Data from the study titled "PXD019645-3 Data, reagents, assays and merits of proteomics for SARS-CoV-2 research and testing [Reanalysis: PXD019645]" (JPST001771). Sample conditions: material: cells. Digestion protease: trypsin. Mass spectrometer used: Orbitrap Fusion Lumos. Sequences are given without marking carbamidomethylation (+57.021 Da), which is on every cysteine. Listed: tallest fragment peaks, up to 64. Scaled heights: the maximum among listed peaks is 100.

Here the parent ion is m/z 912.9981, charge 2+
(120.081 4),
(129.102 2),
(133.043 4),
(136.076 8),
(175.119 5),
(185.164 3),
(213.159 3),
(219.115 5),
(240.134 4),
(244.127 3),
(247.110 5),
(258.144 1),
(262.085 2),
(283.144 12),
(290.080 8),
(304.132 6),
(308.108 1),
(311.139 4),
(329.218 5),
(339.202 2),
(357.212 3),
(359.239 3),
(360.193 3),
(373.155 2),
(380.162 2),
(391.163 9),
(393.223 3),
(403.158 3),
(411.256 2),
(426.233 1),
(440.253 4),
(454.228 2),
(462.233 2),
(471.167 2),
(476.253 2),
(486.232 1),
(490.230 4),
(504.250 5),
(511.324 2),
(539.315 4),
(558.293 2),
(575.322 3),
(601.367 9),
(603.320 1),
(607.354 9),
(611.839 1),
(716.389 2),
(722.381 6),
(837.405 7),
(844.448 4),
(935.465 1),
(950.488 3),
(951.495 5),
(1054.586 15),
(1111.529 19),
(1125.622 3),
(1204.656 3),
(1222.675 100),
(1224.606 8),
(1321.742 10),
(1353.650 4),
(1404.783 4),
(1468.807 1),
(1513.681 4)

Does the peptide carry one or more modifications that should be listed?
Yes, modified as follows: oxidation on M5.

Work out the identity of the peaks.
175.119,y1+
359.239,y3+
601.367,y5+
716.389,y6+
844.448,y7+
1054.586,y9+
1125.622,y10+
1222.675,y11+
611.839,y11++
1321.742,y12+
258.144,b3+
357.212,b4+
504.250,b5+
603.320,b6+
1204.656,y11-H2O+
1404.783,y13-CH4SO+
240.134,b3-H2O+
339.202,b4-H2O+
486.232,b5-H2O+
539.315,b6-CH4SO+
329.218,a4+
476.253,a5+
575.322,a6+
219.115,VM(+15.99)-CO internal
244.127,SGV internal
247.110,VM(+15.99) internal
304.132,GVM(+15.99) internal
391.163,SGVM(+15.99) internal
454.228,PIQD internal

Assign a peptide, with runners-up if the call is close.
1. LSGVM(+15.99)VPAPIQDLEALR - 99%